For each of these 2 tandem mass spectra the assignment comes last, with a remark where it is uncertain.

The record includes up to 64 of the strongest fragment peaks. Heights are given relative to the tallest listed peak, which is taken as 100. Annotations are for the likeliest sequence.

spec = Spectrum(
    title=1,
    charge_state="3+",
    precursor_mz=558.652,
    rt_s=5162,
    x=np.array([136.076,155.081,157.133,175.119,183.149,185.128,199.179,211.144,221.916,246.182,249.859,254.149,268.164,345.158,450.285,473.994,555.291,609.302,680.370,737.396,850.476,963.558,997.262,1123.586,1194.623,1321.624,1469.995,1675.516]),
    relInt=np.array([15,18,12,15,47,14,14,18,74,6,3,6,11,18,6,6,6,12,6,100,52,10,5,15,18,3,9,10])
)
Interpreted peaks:
155.081,internal GP
157.133,internal LA-CO
183.149,internal PL-CO
185.128,internal LA
211.144,internal PL
254.149,b3
268.164,internal GPL
345.158,internal LAC[Carbamidomethyl]
450.285,y3
555.291,internal PLLAC[Carbamidomethyl]
680.370,y5
737.396,y6
850.476,y7
963.558,y8
1123.586,y9
1194.623,y10
Call: VGPLLAC[Carbamidomethyl]IIGTQ[Deamidated]FRK 95%

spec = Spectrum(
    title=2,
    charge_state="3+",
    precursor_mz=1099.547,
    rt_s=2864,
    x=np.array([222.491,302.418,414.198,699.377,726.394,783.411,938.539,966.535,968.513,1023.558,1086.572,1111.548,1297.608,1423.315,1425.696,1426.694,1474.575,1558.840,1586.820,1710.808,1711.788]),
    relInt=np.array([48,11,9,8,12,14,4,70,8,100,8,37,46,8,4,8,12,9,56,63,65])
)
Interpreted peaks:
414.198,internal P[Oxidation]GDK
699.377,b7
726.394,y8
783.411,y9
938.539,a10
966.535,b10
1023.558,b11
1111.548,y13
1297.608,y15
1425.696,y16
1426.694,y33-NH3 2+
1558.840,a18
1586.820,b18
1710.808,y19
Call: DGVRGLTGPIGPP[Oxidation]GPAGAP[Oxidation]GDKGESGPSGPAGPTGAR 35%

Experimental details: Origin (species): Homo sapiens. The peptides come from proteins digested with trypsin. Instrument: Q Exactive.